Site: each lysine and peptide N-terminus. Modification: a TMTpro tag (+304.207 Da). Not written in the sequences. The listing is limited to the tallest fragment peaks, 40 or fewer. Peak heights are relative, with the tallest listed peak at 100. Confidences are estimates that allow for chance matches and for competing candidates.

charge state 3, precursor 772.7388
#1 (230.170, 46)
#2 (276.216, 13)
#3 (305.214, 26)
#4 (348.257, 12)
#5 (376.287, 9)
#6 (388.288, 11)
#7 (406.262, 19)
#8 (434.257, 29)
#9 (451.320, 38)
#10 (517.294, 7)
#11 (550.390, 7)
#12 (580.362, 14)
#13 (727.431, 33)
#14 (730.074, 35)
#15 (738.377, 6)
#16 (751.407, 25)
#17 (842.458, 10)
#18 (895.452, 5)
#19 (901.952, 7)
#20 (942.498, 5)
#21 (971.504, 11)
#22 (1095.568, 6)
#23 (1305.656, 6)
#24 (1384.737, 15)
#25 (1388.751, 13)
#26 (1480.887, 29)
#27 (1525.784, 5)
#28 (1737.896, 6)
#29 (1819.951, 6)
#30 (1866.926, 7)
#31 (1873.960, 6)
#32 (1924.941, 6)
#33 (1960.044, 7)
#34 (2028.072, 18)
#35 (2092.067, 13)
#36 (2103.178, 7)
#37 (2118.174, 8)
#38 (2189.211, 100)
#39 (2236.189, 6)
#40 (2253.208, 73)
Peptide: EM[Oxidation]ANM[Oxidation]KEDFEK (prob. 99%)
Calculated monoisotopic mass: 2315.1959 Da
Fragment assignments:
451.320	y_1
727.431	y_3
434.257	b_1
305.214	tag ion
751.407	precursor-CH4SO³⁺
406.262	a_1
580.362	y_2
971.504	y_5
842.458	y_4
517.294	b_2-CH4SO
1525.784	b_8-CH4SO

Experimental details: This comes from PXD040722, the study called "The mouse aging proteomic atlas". The analysed material came from Mus musculus. Sample details: strain: C57BL/6J; genotype: wild type; mixed in run: ages 6, 15, 24 and 30 months. Proteolytic enzyme: trypsin. The instrument used was Orbitrap Fusion Lumos.